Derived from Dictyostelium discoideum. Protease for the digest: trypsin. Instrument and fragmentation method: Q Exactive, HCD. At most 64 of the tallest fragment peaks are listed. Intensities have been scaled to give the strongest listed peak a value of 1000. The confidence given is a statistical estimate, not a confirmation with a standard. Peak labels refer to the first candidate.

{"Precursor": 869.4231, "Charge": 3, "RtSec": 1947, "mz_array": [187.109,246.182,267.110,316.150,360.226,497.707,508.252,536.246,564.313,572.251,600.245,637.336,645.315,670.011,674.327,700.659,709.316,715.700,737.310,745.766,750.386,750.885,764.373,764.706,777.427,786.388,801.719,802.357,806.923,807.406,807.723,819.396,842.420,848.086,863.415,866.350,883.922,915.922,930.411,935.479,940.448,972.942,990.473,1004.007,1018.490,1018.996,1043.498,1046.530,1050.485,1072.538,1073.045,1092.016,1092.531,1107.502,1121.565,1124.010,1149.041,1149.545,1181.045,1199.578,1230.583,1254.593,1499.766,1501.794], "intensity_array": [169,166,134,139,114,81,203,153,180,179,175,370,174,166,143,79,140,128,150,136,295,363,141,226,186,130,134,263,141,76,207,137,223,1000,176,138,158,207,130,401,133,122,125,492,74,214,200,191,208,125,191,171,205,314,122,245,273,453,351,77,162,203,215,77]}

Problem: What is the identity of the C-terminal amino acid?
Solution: K, lysine.

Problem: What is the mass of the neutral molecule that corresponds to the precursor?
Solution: The calculation (m/z − 1.00728) × 3 returns 2605.247 Da.

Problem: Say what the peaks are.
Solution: 848.086 -> precursor-64^3 | 1004.007 -> y18^2 | 935.479 -> y17^2 | 637.336 -> y12^2 | 750.885 -> y14^2 isotope | 1181.045 -> b21^2 | 1107.502 -> b9 | 750.386 -> y14^2 | 1124.010 -> b20^2 | 764.706 -> y20^3 isotope | 1499.766 -> y14 | 1050.485 -> b19^2 | 508.252 -> int(HEQL) | 1043.498 -> b9-64 | 1073.045 -> y19^2 isotope | 1046.530 -> y10 | 777.427 -> y7 | 564.313 -> y5 | 572.251 -> a5 | 863.415 -> precursor-18^3 | 600.245 -> b5 | 187.109 -> b2 | 246.182 -> y2 | 1230.583 -> b22^2 | 536.246 -> b5-64 | 737.310 -> b6 | 764.373 -> y20^3 | 806.923 -> y15^2 | 316.150 -> b3 | 866.350 -> b7 | 267.110 -> int(HE) | 930.411 -> b8-64 | 1072.538 -> y19^2 | 360.226 -> y3 | 497.707 -> b8^2

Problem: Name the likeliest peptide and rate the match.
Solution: SVEM(ox)HHEQLPEARPGDNVGFNVK [99%]